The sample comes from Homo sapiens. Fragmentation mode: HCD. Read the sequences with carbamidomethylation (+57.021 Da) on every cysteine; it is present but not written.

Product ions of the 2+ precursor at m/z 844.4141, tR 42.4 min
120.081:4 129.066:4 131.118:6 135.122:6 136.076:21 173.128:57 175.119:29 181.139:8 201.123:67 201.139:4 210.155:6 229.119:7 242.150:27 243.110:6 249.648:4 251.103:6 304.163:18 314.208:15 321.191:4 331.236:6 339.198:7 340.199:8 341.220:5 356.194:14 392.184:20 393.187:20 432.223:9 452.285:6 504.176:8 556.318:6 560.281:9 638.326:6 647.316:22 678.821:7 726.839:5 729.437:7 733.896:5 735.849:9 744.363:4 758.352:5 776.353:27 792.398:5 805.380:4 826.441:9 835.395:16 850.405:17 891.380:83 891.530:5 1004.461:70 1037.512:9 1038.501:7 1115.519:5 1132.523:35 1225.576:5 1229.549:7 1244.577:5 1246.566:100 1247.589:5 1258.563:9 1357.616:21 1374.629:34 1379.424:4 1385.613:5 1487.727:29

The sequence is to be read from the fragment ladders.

For the precursor at m/z 844.4141 in charge state 2+, the neutral mass is 1686.814 Da.

The y series is read from the C-terminus and starts from water plus a proton (19.018):
y1 175.119: +156.101 = R
y2 304.163: +129.044 = E
y3 432.223: +128.060 = Q
y4 560.281: +128.058 = Q
y5 647.316: +87.035 = S
y6 776.353: +129.037 = E
y7 891.380: +115.027 = D
y8 1004.461: +113.081 = L/I
y9 1132.523: +128.062 = Q
y10 1246.566: +114.043 = N
y11 1374.629: +128.063 = Q
y12 1487.727: +113.098 = L/I
Beyond the last y ion, up to the whole peptide (MH+): 200.09 = possibly A + E (order not shown)

b series, N-terminal residue first, counted from a proton (1.007):
b2 201.123: +200.116 = possibly L/I + S, or T + V (order not shown)
b3 314.208: +113.085 = L/I
b5 556.318: +242.110 = possibly E + L/I, or N + Q (order not shown)

Combined: {200.116}LQNQLDESQQER. These steps give only the mass of each gap. Each L may be isoleucine.

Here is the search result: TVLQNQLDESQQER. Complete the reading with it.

- TV: calculated 200.116, observed 200.116
The peptide's calculated mass is 1686.817 Da.

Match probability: 0.99
Matched peaks: {"173.128": "a2", "175.119": "y1", "201.123": "b2", "229.119": "int. LD", "242.150": "int. LQ", "243.110": "int. QN", "304.163": "y2", "314.208": "b3", "341.220": "int. VLQ", "356.194": "int. LQN", "432.223": "y3", "556.318": "b5", "560.281": "y4", "647.316": "y5", "678.821": "y11-H2O^2+", "735.849": "y12-NH3^2+", "744.363": "y12^2+", "758.352": "y6-H2O", "776.353": "y6", "891.380": "y7", "1004.461": "y8", "1115.519": "y9-NH3", "1132.523": "y9", "1229.549": "y10-NH3", "1246.566": "y10", "1357.616": "y11-NH3", "1374.629": "y11", "1487.727": "y12"}